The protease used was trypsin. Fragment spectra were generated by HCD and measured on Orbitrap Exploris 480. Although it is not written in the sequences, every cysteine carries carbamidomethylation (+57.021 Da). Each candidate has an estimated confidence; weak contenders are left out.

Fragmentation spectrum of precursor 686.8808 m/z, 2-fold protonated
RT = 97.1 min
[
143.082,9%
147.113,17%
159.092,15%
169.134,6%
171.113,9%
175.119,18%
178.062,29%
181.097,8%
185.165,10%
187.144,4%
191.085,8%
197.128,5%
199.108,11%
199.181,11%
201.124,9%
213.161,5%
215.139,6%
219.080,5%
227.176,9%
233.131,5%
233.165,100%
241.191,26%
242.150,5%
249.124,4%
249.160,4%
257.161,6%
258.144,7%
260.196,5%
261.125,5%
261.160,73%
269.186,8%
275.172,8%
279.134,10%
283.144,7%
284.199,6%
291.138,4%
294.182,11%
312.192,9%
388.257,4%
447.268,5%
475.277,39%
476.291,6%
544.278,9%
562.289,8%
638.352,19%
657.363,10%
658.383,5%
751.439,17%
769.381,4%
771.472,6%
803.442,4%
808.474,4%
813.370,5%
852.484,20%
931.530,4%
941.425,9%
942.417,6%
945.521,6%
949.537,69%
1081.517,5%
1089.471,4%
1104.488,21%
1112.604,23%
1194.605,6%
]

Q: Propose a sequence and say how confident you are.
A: IFYPTLYSIQK
Confidence: 0.99
Not ruled out: n/a

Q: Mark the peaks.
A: 147.113 [y1], 275.172 [y2], 388.257 [y3], 638.352 [y5], 751.439 [y6], 852.484 [y7], 949.537 [y8], 475.277 [y8++], 1112.604 [y9], 261.160 [b2], 257.161 [y2-H2O], 258.144 [y2-NH3], 931.530 [y8-H2O], 233.165 [a2], 171.113 [internal PT-CO], 181.097 [internal PT-H2O], 187.144 [internal TL-CO], 197.128 [internal TL-H2O], 199.108 [internal PT], 201.124 [internal SI], 215.139 [internal TL], 233.131 [internal YP-CO], 242.150 [internal IQ], 261.125 [internal YP], 294.182 [internal PTL-H2O], 312.192 [internal PTL], 562.289 [internal PTLYS]